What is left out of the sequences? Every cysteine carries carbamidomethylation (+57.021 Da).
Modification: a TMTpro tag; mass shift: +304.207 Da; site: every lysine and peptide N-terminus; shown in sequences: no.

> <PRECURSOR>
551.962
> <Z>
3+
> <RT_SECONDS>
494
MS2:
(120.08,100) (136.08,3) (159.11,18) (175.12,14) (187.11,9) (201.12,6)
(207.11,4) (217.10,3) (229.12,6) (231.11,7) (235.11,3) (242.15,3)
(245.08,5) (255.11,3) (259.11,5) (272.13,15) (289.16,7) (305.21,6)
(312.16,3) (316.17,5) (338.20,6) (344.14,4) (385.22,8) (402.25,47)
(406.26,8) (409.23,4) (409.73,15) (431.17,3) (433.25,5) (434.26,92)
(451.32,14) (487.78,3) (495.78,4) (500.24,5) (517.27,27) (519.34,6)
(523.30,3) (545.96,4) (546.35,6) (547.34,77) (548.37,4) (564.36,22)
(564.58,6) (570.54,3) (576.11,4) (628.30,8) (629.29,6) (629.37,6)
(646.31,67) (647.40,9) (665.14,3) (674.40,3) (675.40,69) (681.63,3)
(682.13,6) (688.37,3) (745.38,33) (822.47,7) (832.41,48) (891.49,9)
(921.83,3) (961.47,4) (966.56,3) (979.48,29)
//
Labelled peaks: y1 +R (175.12); y2 +N (289.16); y3 +I (402.25); y4 +D (517.27); y5 +E (646.31); y6 +V (745.38); y7 +S (832.41); y8 +F (979.48); b1 +E (434.26); b2 +L (547.34); b3 +Q (675.40); b4 +F (822.47); y2-NH3 (272.13); y3-NH3 (385.22); y4-NH3 (500.24); y5-H2O (628.30); y5-NH3 (629.29); y8-H2O (961.47); b5-H2O (891.49); a1 (406.26); a2 (519.34); a3 (647.40); prec-H2O 3+ (545.96); internal SV-CO (159.11); internal SV (187.11); internal VE-CO (201.12); internal FS-CO (207.11); internal FS-H2O (217.10); internal VE (229.12); internal FS (235.11); internal LQ (242.15); internal ED (245.08); internal VED (344.14); internal SVED (431.17); imm(F) (120.08); intact tag (305.21)
Leading candidate: ELQFSVEDINR [99%]
Mods: only the fixed ones
Theoretical neutral mass: 1652.8694 Da
From protein: Ankyrin-1 (ANK1, P16157)
Position in protein: 1424-1434
Measured neutral mass: 1652.864 Da
Order not fixed by the main ion series: none

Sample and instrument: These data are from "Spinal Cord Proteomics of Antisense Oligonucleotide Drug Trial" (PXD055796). Sample origin: Homo sapiens. The sample: run type: fraction series; material: spinal cord tissue; extract: high-pH reversed-phase peptide fraction; fraction: 62. Proteolysis was carried out with trypsin. MS instrument: Orbitrap Astral | fragmentation: HCD.